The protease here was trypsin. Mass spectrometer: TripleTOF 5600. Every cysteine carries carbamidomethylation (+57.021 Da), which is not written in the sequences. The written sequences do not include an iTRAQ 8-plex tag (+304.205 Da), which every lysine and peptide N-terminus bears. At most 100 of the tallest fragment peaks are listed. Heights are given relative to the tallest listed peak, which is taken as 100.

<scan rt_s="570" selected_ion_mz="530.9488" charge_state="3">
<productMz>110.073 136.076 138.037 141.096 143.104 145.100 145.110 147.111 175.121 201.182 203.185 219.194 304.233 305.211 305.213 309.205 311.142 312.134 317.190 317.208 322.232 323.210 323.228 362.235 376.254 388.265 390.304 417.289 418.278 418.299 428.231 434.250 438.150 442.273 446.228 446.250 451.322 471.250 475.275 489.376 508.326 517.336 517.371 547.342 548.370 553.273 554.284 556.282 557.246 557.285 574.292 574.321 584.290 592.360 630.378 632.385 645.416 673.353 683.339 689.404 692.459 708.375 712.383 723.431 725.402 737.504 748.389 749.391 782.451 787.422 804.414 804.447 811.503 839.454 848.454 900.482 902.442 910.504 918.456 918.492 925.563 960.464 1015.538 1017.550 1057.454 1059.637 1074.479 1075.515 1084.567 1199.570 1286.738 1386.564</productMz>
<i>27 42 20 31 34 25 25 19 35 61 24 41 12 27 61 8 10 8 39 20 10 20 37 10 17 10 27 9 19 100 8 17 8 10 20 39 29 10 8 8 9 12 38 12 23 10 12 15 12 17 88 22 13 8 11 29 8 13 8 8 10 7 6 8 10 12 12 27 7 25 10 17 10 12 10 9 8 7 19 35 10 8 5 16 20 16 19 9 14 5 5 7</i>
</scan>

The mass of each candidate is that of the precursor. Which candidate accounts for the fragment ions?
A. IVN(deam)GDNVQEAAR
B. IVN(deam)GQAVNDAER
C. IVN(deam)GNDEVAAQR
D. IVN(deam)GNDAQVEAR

A

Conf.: very strong
Peak identities: 175.121 y1 | 305.213 whole tag | 317.190 y3 | 390.304 a1 | 418.299 b1 | 428.231 y4-H2O | 446.228 y4 | 489.376 a2 | 517.371 b2 | 556.282 y5-H2O | 574.292 y5 | 632.385 b3 | 673.353 y6 | 689.404 b4 | 787.422 b5-NH3 | 804.447 b5 | 900.482 b6-H2O | 902.442 y8 | 918.492 b6 | 1017.550 b7 | 1057.454 y10-NH3 | 1074.479 y10